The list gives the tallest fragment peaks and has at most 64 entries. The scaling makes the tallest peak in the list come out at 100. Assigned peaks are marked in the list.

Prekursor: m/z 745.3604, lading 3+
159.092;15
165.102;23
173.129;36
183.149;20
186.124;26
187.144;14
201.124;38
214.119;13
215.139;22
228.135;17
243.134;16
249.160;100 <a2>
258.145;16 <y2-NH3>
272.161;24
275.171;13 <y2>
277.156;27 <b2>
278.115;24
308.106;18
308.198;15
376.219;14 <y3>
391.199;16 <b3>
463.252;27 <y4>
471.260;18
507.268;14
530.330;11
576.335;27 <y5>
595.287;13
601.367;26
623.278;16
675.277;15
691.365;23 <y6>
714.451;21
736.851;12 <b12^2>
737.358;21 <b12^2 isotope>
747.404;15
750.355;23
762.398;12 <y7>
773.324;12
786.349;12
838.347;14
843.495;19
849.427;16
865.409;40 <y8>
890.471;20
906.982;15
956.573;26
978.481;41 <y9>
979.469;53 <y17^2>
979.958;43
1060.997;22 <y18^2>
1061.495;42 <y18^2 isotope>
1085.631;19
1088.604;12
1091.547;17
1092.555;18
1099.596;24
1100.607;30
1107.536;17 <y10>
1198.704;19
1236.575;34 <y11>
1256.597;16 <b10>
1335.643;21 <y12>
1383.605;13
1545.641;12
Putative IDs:
#1 IYNLEEHVEELCADLSTQK 99%
Matched intensity: 42% | Cleavages seen: 14 of 18 | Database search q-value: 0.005 | Neutral mass: 2233.059 Da | Order taken from the database: L4-H7, Q18-K19

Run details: Proteolysis was carried out with trypsin. Fragmentation: HCD.